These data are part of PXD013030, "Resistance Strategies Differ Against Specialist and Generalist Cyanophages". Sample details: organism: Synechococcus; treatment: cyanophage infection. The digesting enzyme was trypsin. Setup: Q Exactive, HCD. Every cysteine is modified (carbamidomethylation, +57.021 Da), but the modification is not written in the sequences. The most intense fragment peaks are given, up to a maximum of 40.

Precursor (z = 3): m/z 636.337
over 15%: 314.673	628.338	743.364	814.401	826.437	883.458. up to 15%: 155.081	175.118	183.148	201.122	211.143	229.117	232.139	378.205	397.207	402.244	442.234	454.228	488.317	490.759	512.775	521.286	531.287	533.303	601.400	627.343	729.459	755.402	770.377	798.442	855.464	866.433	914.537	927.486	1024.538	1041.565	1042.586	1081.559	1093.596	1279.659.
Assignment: LIRDEQAGPLADPEAVGR (prob. 99%)
Modified residues: none
Formula: C81H135N25O28
Monoisotopic mass: 1905.9908 Da
Share of listed intensity explained: 88%
Bond coverage: 12 of 17
Precursor neutral mass: 1905.989 Da
Residues whose order the peaks leave open: L1-E5, A15-V16
Assigned peaks: 155.08 = GP internal | 175.12 = y(1) | 183.15 = PL-28 internal | 211.14 = PL internal | 232.14 = y(2) | 314.67 = y(6)(2+) | 378.21 = b(6)(2+) | 397.21 = PLAD internal | 402.24 = y(4) | 442.23 = b(8)(2+) | 454.23 = PEAVG internal | 490.76 = b(9)(2+) | 512.78 = y(10)(2+) | 531.29 = y(5) | 627.34 = b(5) | 628.34 = y(6) | 743.36 = y(7) | 755.40 = b(6) | 798.44 = a(7) | 814.40 = y(8) | 826.44 = b(7) | 855.46 = a(8) | 866.43 = b(8)-17 | 883.46 = b(8) | 927.49 = y(9) | 1024.54 = y(10) | 1081.56 = y(11) | 1093.60 = b(10) | 1279.66 = b(12)